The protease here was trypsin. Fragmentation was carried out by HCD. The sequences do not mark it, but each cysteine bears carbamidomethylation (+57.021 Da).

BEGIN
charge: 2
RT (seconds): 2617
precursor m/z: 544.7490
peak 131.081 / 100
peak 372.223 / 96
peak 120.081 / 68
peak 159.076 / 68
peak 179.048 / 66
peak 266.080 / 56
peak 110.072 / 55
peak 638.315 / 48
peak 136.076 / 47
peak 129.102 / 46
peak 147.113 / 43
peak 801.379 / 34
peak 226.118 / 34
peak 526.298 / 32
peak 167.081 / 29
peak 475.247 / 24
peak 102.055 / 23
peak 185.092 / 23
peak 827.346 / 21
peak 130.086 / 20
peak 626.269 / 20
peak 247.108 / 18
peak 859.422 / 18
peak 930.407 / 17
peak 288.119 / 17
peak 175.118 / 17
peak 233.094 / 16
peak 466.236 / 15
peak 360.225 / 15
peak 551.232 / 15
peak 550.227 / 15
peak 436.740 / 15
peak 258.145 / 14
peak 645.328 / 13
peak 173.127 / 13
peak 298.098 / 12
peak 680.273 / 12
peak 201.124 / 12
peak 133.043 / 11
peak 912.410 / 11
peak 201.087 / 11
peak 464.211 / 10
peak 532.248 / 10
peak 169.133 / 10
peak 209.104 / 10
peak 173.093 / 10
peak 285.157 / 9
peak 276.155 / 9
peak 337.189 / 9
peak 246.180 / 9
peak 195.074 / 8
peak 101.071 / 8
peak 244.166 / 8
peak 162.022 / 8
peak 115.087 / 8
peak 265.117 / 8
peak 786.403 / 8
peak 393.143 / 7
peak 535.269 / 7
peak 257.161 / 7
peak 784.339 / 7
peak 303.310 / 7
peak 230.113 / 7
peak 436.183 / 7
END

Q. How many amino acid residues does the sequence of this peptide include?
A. The peptide has 9 residues.

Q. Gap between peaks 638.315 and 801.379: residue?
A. The residue mass of tyrosine (Y) is 163.063, which matches the gap of 163.064.

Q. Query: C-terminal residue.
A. That is lysine (K).

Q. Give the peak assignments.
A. y(1) +K = 147.113, y(2) +V = 246.180, y(3) +N = 360.225, y(4) +D = 475.247, y(5) +Y = 638.315, y(6) +Y = 801.379, y(7) +E = 930.407, b(2) +SA = 159.076, b(3) +E = 288.119, y(1)-H2O = 129.102, y(1)-NH3 = 130.086, y(6)-NH3 = 784.339, y(7)-H2O = 912.410, a(2) = 131.081, int YDN = 393.143, imm(E) = 102.055, imm(Y) = 136.076

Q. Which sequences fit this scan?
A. SAEYYDNVK
Probability correct: 99%

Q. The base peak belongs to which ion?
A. mz=131.081; ion=a(2); description=the first 2 residues (SA), charge 1+, minus CO

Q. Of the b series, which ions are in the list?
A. b2 and b3.